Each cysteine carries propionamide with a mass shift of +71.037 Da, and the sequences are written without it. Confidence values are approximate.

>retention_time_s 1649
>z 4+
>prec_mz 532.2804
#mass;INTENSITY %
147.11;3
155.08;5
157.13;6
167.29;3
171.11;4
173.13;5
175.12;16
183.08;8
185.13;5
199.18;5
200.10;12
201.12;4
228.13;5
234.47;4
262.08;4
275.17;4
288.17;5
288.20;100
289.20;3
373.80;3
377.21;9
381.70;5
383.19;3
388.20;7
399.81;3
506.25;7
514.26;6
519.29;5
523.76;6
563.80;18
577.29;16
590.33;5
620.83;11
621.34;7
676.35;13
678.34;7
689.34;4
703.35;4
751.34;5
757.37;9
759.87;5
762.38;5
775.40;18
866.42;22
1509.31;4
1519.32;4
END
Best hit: KVQYAPERPGPQPTAETTR
How sure: 0.99
Lower-ranked matches: -
PTMs: none | Elemental formula: C92H148N28O30 | Monoisotopic mass: 2125.0916 Da | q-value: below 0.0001 | Source protein: Beta-arrestin-1 (ARRB1, P17870) | Protein positions: 170-188 | Observed mass: 2125.092 Da
Assignments: 175.12 [y1] | 377.21 [y3] | 388.20 [y7++] | 506.25 [y4] | 519.29 [b4] | 563.80 [b10++] | 577.29 [y5] | 590.33 [b5] | 676.35 [b12++] | 678.34 [y6] | 757.37 [y7-H2O] | 759.87 [y14-H2O++] | 775.40 [y7]

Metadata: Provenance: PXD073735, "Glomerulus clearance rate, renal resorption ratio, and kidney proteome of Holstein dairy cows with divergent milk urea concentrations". The sample material stems from Bos taurus. The sample: strain: German Holstein; material: kidney cortex and medulla; medium: total mixed ration, 15% crude protein. Digestion of the proteins employed trypsin. Which instrument? Q Exactive HF.